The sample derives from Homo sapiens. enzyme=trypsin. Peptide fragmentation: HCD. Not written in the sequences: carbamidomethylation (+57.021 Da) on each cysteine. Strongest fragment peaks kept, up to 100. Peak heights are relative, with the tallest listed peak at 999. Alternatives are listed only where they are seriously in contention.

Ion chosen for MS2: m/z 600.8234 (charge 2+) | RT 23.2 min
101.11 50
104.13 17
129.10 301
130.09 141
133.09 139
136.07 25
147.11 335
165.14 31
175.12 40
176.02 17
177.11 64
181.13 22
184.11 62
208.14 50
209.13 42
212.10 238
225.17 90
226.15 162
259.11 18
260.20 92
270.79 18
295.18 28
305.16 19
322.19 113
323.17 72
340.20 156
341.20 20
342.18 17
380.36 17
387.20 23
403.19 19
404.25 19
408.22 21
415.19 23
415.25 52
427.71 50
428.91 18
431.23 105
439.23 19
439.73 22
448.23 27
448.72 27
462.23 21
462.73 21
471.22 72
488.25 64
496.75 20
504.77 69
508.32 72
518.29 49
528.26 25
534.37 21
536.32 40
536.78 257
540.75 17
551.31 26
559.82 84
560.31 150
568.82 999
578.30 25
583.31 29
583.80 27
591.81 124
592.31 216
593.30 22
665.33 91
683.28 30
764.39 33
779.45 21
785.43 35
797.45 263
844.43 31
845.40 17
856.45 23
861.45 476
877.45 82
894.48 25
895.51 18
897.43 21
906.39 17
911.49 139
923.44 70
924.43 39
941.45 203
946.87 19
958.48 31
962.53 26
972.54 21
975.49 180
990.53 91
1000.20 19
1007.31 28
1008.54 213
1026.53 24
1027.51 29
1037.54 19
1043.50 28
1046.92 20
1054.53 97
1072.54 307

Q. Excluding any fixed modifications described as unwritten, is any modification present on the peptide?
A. Yes. Present: oxidation on M6.

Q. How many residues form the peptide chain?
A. 11 amino acid residues.

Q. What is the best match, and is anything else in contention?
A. KPNPVM(ox)NGSIK, 99%

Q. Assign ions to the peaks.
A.
* 101.11 = a1
* 129.10 = y1-H2O
* 130.09 = y1-NH3
* 147.11 = y1
* 184.11 = int PN-CO
* 208.14 = b2-H2O
* 209.13 = b2-NH3
* 212.10 = int PN
* 226.15 = b2
* 260.20 = y2
* 322.19 = b3-H2O
* 323.17 = b3-NH3
* 340.20 = b3
* 342.18 = b6++
* 404.25 = y4
* 408.22 = int PNPV
* 427.71 = b8++
* 431.23 = y8++
* 471.22 = b9++
* 488.25 = y9++
* 504.77 = y10-CH4SO++
* 508.32 = a5
* 518.29 = y5
* 528.26 = y10-NH3++
* 536.32 = b5
* 536.78 = y10++
* 568.82 = parent-CH4SO++
* 592.31 = parent-NH3++
* 665.33 = y6
* 764.39 = y7
* 797.45 = y8-CH4SO
* 844.43 = y8-NH3
* 861.45 = y8
* 877.45 = b9-CH4SO
* 911.49 = y9-CH4SO
* 923.44 = b9-H2O
* 924.43 = b9-NH3
* 941.45 = b9
* 975.49 = y9
* 990.53 = b10-CH4SO
* 1008.54 = y10-CH4SO
* 1026.53 = a10
* 1054.53 = b10
* 1072.54 = y10

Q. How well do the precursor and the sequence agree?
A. The calculated m/z equals 600.8239; accordingly, the error equals -0.8 ppm.

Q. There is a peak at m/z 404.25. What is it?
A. The annotation at m/z 404.25 is y4, which stands for the last 4 residues (GSIK), charge 1+.

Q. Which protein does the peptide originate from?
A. Sushi, von Willebrand factor type A, EGF and pentraxin domain-containing protein 1 (SVEP1, Q4LDE5), residues 2777 to 2787.